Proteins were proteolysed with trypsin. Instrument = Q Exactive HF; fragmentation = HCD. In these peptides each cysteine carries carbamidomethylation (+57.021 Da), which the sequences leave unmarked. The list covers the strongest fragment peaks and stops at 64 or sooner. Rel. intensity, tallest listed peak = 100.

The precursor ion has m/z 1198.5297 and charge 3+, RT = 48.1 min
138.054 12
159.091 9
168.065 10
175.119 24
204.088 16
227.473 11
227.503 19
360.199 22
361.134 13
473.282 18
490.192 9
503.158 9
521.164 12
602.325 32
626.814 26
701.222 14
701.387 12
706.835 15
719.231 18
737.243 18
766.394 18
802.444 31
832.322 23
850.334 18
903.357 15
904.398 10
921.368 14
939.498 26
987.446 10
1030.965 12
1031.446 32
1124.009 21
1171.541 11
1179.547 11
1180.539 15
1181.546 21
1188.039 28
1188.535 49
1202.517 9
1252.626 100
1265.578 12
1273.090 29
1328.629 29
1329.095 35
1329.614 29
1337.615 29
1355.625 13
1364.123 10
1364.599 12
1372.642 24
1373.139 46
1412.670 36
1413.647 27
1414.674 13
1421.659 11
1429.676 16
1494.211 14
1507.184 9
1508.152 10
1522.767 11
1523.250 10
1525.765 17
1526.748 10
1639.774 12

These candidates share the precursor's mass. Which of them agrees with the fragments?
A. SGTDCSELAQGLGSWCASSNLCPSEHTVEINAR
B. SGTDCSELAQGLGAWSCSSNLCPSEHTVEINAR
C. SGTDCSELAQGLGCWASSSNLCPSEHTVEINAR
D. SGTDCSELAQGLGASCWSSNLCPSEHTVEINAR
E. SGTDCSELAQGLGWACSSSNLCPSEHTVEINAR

SGTDCSELAQGLGAWSCSSNLCPSEHTVEINAR, choice B.

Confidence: 0.99
Peaks accounted for:
159.091  Imm-W
175.119  y1
360.199  y3
361.134  b4
473.282  y4
503.158  b5-H2O
521.164  b5
602.325  y5
626.814  y11++
701.387  y6
706.835  y12++
719.231  b7-H2O
737.243  b7
802.444  y7
832.322  b8-H2O
850.334  b8
903.357  b9-H2O
921.368  b9
939.498  y8
987.446  y17++
1030.965  y18++
1124.009  y19++
1188.039  y21++
1188.535  y21++ isotope
1202.517  b12-NH3
1252.626  y11
1273.090  y23++
1364.123  y25-NH3++
1372.642  y25++
1373.139  y25++ isotope
1412.670  y12
1525.765  y13
1639.774  y14